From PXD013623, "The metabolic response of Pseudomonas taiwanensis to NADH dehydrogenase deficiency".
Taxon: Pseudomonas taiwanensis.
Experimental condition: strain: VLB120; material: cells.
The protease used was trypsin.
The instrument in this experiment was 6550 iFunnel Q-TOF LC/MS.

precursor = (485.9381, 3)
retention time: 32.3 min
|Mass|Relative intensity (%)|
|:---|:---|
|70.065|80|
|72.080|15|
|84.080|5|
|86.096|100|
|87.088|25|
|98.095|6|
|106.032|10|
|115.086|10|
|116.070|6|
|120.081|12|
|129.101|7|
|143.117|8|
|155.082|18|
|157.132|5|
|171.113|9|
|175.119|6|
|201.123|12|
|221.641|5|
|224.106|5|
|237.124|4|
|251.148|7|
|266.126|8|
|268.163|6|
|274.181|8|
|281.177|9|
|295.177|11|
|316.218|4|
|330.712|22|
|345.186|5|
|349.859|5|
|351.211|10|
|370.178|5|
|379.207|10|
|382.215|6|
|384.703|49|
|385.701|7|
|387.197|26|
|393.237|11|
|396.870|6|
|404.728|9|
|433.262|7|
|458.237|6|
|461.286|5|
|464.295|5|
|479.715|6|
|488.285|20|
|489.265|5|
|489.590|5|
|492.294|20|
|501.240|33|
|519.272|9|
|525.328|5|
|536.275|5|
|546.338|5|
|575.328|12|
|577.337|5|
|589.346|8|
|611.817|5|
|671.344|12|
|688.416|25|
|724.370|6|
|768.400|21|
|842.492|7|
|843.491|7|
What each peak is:
m/z 175.119: y(1)
m/z 387.197: y(3)
m/z 501.240: y(4)
m/z 671.344: y(6)
m/z 768.400: y(7)
m/z 384.703: y(7)^2+
m/z 171.113: b(2)
m/z 379.207: b(4)
m/z 492.294: b(5)
m/z 589.346: b(6)
m/z 295.177: b(6)^2+
m/z 688.416: b(7)
m/z 393.237: b(8)^2+
m/z 842.492: b(9)
m/z 370.178: y(3)-17
m/z 575.328: b(12)-17^2+
m/z 143.117: a(2)
m/z 464.295: a(5)
m/z 155.082: PG internal
m/z 251.148: HI internal
m/z 266.126: GAH internal
m/z 70.065: imm(P)
m/z 72.080: imm(V)
m/z 86.096: imm(L/I)
m/z 843.491: b(9) iso1
First choice: IGAHIPVPGINPDR 99%
Modifications: none
Mass error: -4.8 ppm
Matched intensity: 63%
Bond coverage: 10 of 13
From protein: Protein translocase subunit SecY (secY, A0ABR6VD84)
Observed mass: 1454.792 Da
Order not shown by the fragments: I1-G2, A3-H4, P12-D13